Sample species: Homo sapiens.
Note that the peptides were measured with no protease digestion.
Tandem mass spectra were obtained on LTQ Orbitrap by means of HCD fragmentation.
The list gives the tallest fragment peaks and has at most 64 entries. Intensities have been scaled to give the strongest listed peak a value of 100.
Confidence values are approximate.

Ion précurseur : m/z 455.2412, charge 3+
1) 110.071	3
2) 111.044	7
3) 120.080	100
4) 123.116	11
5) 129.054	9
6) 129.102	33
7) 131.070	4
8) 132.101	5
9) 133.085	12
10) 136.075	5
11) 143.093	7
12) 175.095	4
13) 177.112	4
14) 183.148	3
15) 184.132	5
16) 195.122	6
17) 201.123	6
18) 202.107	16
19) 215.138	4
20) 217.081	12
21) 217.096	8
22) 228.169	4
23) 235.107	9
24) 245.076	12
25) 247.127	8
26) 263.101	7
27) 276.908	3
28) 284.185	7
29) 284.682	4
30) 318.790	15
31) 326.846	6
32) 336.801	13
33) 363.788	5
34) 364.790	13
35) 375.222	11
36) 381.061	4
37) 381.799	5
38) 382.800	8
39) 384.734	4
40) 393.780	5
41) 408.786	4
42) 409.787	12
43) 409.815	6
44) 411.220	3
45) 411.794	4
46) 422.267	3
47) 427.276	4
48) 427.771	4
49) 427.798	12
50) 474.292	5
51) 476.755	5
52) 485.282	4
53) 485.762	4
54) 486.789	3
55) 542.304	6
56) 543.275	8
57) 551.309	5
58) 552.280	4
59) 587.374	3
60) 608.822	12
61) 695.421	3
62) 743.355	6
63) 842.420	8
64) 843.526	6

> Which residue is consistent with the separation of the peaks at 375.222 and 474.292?
The match is valine (V): gap 99.070, residue mass 99.068.

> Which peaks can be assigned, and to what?
imm. F 120.08; y11(2+) 608.82; y3 375.22; a2 235.11; y2 247.13; b2 263.10; y10-H2O(2+) 542.30; y8 843.53; y1 132.10; y4 474.29; y10(2+) 551.31; y9(2+) 486.79; y8(2+) 422.27; y5 587.37

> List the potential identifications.
FDEEGAKIVKDL [almost certain]